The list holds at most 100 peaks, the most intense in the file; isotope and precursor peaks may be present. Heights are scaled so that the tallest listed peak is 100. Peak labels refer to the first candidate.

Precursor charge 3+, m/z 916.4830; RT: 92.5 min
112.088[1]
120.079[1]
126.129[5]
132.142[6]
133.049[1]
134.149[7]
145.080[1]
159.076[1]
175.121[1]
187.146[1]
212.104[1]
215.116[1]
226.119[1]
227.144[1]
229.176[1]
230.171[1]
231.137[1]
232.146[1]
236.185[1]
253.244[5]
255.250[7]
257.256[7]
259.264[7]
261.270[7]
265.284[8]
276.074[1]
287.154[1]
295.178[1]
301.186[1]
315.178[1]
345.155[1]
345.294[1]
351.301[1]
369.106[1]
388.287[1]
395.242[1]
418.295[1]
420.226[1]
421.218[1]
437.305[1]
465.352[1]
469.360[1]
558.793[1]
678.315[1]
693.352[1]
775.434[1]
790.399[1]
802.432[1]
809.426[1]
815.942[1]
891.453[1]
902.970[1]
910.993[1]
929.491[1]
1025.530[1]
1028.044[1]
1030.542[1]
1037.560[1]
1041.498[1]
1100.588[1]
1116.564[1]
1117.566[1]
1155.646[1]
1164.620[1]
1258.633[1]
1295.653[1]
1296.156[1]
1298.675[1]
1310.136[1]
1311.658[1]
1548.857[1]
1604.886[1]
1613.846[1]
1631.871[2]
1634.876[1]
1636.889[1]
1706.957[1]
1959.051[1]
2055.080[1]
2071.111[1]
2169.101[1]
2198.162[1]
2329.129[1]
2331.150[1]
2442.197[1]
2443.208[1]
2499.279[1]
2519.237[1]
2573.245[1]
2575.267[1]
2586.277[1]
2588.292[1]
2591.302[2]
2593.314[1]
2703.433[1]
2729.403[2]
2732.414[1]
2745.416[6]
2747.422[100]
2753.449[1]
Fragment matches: y1 at 175.121, y4 at 420.226, y7 at 790.399, y8 at 891.453, y10 at 1116.564, y10^2+ at 558.793, y11 at 1548.857, y13 at 1706.957, y14^2+ at 910.993, y16 at 2055.080, y16^2+ at 1028.044, b1 at 418.295, b3 at 693.352, b6 at 1041.498, b9 at 1631.871, b13 at 2071.111, b15^2+ at 1164.620, b17^2+ at 1258.633, y2-NH3 at 215.116, y3-H2O at 315.178, b9-H2O at 1613.846, b17-NH3 at 2499.279, prec at 2747.422, immonium R-NH3 at 112.088, immonium F at 120.079, reporter at 126.129, reporter at 132.142, reporter at 134.149, y10 isotope at 1117.566
Match: (tmtpro)-IC(cam)DFSNASK(tmtpro)PQTIQESTGR
Probability: 60%
Alternatives: something else (confidence 40%)

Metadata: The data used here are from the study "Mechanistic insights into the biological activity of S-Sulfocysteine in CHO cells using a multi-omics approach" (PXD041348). Sampled organism(s): Cricetulus griseus. Experimental condition: run type: fraction series; strain: CHO-K1 GS; material: cells; extract: tryptic peptides, high pH reversed-phase fraction; fraction: fraction 3. The digest was prepared with trypsin. Recorded on timsTOF Pro.